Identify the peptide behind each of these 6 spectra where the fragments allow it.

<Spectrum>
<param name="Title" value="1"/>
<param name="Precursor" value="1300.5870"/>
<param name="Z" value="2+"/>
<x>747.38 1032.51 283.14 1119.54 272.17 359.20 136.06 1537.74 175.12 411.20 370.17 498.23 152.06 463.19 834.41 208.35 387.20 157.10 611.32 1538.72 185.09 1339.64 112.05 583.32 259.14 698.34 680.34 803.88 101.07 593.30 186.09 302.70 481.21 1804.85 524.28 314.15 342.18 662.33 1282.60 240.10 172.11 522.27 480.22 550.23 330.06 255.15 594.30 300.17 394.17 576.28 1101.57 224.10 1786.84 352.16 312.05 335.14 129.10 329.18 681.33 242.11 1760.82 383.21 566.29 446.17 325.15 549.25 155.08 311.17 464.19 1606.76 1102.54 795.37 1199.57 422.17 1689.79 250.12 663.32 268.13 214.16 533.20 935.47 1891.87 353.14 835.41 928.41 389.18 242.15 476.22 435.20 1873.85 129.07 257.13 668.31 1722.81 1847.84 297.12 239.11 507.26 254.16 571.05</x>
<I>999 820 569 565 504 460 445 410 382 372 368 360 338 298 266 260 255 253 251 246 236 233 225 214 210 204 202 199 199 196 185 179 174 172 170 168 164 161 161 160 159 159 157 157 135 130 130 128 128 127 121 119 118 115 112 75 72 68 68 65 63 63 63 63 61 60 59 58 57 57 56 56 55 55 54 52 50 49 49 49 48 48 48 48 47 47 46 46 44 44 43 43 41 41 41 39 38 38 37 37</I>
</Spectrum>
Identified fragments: 101.07 (imm Q), 155.08 (PG internal), 157.10 (a2+), 175.12 (y1+), 185.09 (b2+), 186.09 (GQ internal), 214.16 (QL-CO internal), 224.10 (b3-H2O+), 242.11 (b3+), 242.15 (QL internal), 254.16 (y2-H2O+), 255.15 (y2-NH3+), 257.13 (QQ internal), 272.17 (y2+), 283.14 (PGQ internal), 311.17 (QLS-H2O internal), 314.15 (GQQ internal), 329.18 (QLS internal), 342.18 (y3-NH3+), 352.16 (b4-H2O+), 353.14 (b4-NH3+), 359.20 (y3+), 370.17 (b4+), 389.18 (PQY internal), 411.20 (PGQQ internal), 476.22 (SPQY internal), 480.22 (b5-H2O+), 481.21 (b5-NH3+), 498.23 (b5+), 522.27 (y4+), 524.28 (PGQQL internal), 583.32 (a6+), 593.30 (b6-H2O+), 594.30 (b6-NH3+), 611.32 (b6+), 680.34 (b7-H2O+), 681.33 (b7-NH3+), 698.34 (b7+), 747.38 (y6+), 803.88 (y15-H3PO4++), 834.41 (y7+), 935.47 (y8+), 1032.51 (y9+), 1102.54 (y10-NH3+), 1119.54 (y10+), 1282.60 (y11+), 1339.64 (y12+), 1537.74 (y14+), 1606.76 (y15-H3PO4+), 1804.85 (y17-H3PO4+), 1891.87 (y18-H3PO4+)
First choice: SPGQQLSPTS[Phospho]PTGYSPTSPQYSPR
ID confidence: 98%
Mods: phosphorylation on S10; Backbone bonds with an ion: 18 of 23; Protein match: DNA-directed RNA polymerase subunit (NCU02103, Q7SDN0)

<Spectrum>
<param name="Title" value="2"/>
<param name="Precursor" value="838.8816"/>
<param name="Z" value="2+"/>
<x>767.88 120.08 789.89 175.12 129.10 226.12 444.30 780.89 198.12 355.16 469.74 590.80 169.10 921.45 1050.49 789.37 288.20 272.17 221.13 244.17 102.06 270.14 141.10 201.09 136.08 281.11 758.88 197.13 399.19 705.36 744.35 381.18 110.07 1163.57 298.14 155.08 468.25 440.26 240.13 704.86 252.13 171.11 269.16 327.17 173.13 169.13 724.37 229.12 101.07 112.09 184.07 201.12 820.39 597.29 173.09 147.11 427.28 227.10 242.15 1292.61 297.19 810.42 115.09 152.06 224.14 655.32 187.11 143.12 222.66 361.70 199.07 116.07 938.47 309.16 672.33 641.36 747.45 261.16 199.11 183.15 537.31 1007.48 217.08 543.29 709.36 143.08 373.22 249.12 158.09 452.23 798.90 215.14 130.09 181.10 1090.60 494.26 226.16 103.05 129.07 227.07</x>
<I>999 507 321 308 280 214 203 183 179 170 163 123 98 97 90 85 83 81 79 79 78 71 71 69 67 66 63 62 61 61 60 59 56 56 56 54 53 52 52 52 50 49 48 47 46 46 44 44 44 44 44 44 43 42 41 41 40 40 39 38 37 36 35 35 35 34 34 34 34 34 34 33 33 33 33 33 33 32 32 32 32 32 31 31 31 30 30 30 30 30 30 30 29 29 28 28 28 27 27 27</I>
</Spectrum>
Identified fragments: 102.06 (imm E), 112.09 (imm R-NH3), 136.08 (imm Y), 158.09 (y1-NH3+), 175.12 (y1+), 270.14 (b3-H3PO4+), 288.20 (y2+), 399.19 (b4-H3PO4+), 427.28 (y3-NH3+), 444.30 (y3+), 469.74 (y7++), 590.80 (y9++), 655.32 (y10++), 704.86 (y11++), 705.36 (y5-NH3+), 789.89 (prec-H3PO4++), 921.45 (y7-NH3+), 938.47 (y7+), 1050.49 (y8-NH3+), 1163.57 (y9-NH3+), 1292.61 (y10-NH3+)
First choice: TS[Phospho]VEIESEYDRLR
ID confidence: 85%
Could also be: T[Phospho]SVEIESEYDRLR - 15%
Same sequence; the site is what is uncertain.
Mods: phosphorylation on S2; Backbone bonds with an ion: 7 of 12; Protein match: Smr domain-containing protein (NCU00303, Q7RZR1)

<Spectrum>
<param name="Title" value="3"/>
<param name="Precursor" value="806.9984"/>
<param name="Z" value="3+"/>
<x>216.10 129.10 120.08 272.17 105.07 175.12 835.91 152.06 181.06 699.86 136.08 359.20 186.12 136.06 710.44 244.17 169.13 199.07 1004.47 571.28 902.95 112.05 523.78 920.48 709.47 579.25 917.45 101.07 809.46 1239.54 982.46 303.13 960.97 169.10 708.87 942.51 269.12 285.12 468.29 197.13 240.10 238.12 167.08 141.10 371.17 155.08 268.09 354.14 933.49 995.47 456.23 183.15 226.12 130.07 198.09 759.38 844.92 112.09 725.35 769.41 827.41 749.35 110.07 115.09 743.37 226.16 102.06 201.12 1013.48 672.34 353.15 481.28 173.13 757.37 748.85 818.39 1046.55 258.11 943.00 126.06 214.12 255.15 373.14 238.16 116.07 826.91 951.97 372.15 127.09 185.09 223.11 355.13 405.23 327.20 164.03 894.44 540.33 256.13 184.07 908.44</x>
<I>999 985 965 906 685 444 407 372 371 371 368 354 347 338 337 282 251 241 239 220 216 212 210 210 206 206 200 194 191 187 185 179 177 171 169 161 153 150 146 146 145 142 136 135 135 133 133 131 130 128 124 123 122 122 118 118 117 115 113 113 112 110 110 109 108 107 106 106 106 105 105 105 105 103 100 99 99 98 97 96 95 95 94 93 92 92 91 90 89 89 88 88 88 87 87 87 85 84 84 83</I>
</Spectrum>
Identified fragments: 101.07 (imm Q), 102.06 (imm E), 110.07 (imm H), 112.09 (imm R-NH3), 120.08 (imm F), 136.08 (imm Y), 175.12 (y1+), 198.09 (b2-H2O+), 199.07 (b2-NH3+), 216.10 (b2+), 238.12 (GTP-H2O internal), 255.15 (y2-NH3+), 256.13 (GTP internal), 272.17 (y2+), 285.12 (b3-H2O+), 303.13 (b3+), 372.15 (b4-H2O+), 405.23 (y6++), 523.78 (y9-H3PO4++), 708.87 (y13-H3PO4++), 748.85 (y13-H2O++), 749.35 (y13-H2O++ isotope), 759.38 (y14-H3PO4++), 844.92 (y17-H3PO4++)
First choice: SQSSY[Phospho]GGGTPGSEPAS[Phospho]PHFRPR
ID confidence: 65%
Could also be: SQSS[Phospho]YGGGTPGSEPAS[Phospho]PHFRPR - 15%; SQS[Phospho]SYGGGTPGSEPAS[Phospho]PHFRPR - 5%
Same sequence; the site is what is uncertain.
Protein match: DUF8004 domain-containing protein (NCU10529, V5IQC9)

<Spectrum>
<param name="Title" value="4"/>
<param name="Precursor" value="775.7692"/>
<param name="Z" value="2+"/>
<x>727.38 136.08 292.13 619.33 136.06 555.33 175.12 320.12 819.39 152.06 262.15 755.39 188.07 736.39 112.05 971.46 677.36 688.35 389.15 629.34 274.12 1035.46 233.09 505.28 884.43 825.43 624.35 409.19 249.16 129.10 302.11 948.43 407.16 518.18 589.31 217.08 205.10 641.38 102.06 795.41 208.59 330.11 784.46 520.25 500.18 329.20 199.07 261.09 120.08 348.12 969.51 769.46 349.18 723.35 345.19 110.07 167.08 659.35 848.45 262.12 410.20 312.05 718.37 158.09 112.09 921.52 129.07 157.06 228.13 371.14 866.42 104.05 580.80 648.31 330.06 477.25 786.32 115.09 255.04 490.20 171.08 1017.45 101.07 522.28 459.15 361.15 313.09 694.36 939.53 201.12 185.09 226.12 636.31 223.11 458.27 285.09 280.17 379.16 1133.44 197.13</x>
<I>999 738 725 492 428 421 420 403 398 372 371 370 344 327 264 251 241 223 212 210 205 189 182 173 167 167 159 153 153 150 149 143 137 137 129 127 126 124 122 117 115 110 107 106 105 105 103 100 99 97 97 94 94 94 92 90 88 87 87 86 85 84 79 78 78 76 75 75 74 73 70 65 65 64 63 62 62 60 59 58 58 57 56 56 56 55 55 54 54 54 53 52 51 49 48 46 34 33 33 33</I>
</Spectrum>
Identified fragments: 102.06 (imm E), 104.05 (imm M), 112.09 (imm R-NH3), 136.08 (imm Y), 157.06 (b2-H3PO4+), 158.09 (y1-NH3+), 175.12 (y1+), 255.04 (b2+), 262.15 (y2+), 320.12 (b3-H3PO4+), 345.19 (y3-CH4SO+), 407.16 (b4-H3PO4+), 409.19 (y3+), 410.20 (y7-H3PO4++), 458.27 (y4-CH4SO+), 522.28 (y4+), 555.33 (y5-CH4SO+), 619.33 (y5+), 688.35 (y6-H3PO4+), 786.32 (y6+), 819.39 (y7-H3PO4+), 948.43 (y8-H3PO4+), 1035.46 (y9-H3PO4+), 1133.44 (y9+)
First choice: SS[Phospho]YSEMS[Phospho]PLM[Oxidation]SR
ID confidence: 75%
Could also be: S[Phospho]SYSEMS[Phospho]PLM[Oxidation]SR - 20%
Same sequence; the site is what is uncertain.
Protein match: Nitrogen metabolite repression protein nmr (nmr, P23762)

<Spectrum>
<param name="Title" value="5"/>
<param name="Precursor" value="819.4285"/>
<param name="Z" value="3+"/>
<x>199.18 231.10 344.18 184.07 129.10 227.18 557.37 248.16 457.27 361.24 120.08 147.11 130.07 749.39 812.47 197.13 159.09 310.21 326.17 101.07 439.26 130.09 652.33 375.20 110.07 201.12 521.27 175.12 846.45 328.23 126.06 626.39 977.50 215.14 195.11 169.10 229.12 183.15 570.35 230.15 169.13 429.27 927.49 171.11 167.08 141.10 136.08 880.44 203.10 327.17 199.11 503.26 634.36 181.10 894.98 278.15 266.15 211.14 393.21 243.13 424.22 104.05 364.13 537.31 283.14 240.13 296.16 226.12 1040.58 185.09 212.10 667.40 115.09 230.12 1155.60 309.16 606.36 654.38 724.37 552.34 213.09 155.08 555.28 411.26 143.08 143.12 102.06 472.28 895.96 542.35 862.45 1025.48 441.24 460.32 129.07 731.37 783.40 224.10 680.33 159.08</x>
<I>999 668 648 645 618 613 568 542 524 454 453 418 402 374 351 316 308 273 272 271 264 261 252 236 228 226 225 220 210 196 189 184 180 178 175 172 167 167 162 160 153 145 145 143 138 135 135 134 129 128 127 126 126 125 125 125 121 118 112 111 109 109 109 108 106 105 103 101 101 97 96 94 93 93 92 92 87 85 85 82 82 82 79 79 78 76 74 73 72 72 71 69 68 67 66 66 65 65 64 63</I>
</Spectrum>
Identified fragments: 101.07 (imm Q), 102.06 (imm E), 129.10 (y1-H2O+), 130.09 (y1-NH3+), 147.11 (y1+), 159.09 (imm W), 199.18 (a2+), 227.18 (b2+), 230.15 (y2-H2O+), 248.16 (y2+), 278.15 (PPT-H2O internal), 296.16 (PPT internal), 309.16 (PTQ-H2O internal), 310.21 (b3-H2O+), 326.17 (ITE-H2O internal), 327.17 (PTQ internal), 328.23 (b3+), 344.18 (ITE internal), 361.24 (y3+), 364.13 (S[Phospho]PV internal), 393.21 (PPPT internal), 411.26 (PVLT internal), 424.22 (PPTQ internal), 429.27 (a4+), 439.26 (b4-H2O+), 441.24 (TELP internal), 457.27 (b4+), 460.32 (y4+), 521.27 (PPPTQ internal), 537.31 (PPTQL internal), 542.35 (a5+), 552.34 (b5-H2O+), 555.28 (PTQLD internal), 557.37 (y5+), 570.35 (b5+), 626.39 (y6-H3PO4+), 634.36 (PPPTQL internal), 652.33 (PPTQLD internal), 667.40 (b6+), 724.37 (y6+), 812.47 (y7-H3PO4+), 846.45 (y15-H3PO4++), 894.98 (y16-H3PO4++), 927.49 (y8-H3PO4+), 1025.48 (y8+), 1040.58 (y9-H3PO4+), 1155.60 (y10-H3PO4+)
First choice: IITELPPPTQLDLDWS[Phospho]PVLTK
ID confidence: 99%
Mods: phosphorylation on S16; Backbone bonds with an ion: 12 of 20; Protein match: non-specific serine/threonine protein kinase (stk-23, Q1K4T2)

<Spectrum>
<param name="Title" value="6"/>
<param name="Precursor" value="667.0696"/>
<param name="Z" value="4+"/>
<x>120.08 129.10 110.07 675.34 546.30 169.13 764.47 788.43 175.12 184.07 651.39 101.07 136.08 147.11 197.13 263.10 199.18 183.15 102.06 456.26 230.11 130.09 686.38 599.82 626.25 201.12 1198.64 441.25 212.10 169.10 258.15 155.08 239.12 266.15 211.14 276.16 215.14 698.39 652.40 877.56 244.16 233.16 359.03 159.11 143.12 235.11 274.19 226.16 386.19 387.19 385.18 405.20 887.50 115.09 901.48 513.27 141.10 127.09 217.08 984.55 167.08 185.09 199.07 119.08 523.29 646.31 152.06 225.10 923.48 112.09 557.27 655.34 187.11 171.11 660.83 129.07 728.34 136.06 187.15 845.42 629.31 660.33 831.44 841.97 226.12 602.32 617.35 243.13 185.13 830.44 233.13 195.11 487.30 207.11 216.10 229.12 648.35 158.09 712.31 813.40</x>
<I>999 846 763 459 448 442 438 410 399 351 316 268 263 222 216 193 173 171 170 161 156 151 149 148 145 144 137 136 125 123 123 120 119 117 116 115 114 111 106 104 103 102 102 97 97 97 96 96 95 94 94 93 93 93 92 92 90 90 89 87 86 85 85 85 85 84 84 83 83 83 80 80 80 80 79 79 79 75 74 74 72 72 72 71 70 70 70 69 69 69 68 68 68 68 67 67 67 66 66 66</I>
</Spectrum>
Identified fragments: 101.07 (imm Q), 102.06 (imm E), 110.07 (imm H), 112.09 (imm R-NH3), 136.08 (imm Y), 158.09 (y1-NH3+), 175.12 (y1+), 546.30 (y5+), 626.25 (b7-H3PO4+), 675.34 (y6+), 788.43 (y7+), 887.50 (y8+), 984.55 (y9+)
First choice: SSTHSGS[Phospho]PYGQRPMKPVIEGQVSR
ID confidence: 35%
Could also be: S[Phospho]STHSGSPYGQRPMKPVIEGQVSR - 15%; SSTHSGSPY[Phospho]GQRPMKPVIEGQVSR - 15%; SSTHS[Phospho]GSPYGQRPMKPVIEGQVSR - 10%
Same sequence; the site is what is uncertain.

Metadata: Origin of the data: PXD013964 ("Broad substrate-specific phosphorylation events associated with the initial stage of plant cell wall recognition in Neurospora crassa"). Source organism: Neurospora crassa. Proteolysis: trypsin. These spectra were measured on Q Exactive.